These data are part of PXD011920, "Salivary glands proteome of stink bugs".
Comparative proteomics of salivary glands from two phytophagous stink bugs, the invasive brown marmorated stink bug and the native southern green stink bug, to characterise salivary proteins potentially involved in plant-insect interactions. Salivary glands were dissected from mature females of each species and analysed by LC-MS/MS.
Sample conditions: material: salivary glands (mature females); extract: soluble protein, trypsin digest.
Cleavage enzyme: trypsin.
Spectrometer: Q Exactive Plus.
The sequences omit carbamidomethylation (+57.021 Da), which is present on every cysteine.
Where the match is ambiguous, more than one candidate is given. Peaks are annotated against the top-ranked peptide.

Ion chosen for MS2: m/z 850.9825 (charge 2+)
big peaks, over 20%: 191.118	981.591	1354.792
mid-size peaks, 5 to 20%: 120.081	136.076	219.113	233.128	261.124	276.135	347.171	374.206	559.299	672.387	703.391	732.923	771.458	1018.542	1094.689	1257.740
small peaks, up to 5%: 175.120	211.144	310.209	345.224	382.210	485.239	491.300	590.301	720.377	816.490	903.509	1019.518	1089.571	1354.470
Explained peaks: 175.120 = y1, 559.299 = y5, 672.387 = y6, 771.458 = y7, 981.591 = y9, 491.300 = y9 2+, 1094.689 = y10, 1257.740 = y11, 1354.792 = y12, 219.113 = b2, 347.171 = b3, 720.377 = b6, 191.118 = a2, 211.144 = int. LP, 233.128 = int. PY-CO, 261.124 = int. PY, 276.135 = int. FQ, 374.206 = int. PYL, 120.081 = F immonium, 136.076 = Y immonium
Proposed sequence: AFQPYLPLVIGPVMR - 99%
Precursor mass error: +1.2 ppm; Intensity explained: 86%; Cleavages seen: 9 of 14; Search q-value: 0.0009; Observed mass: 1699.950 Da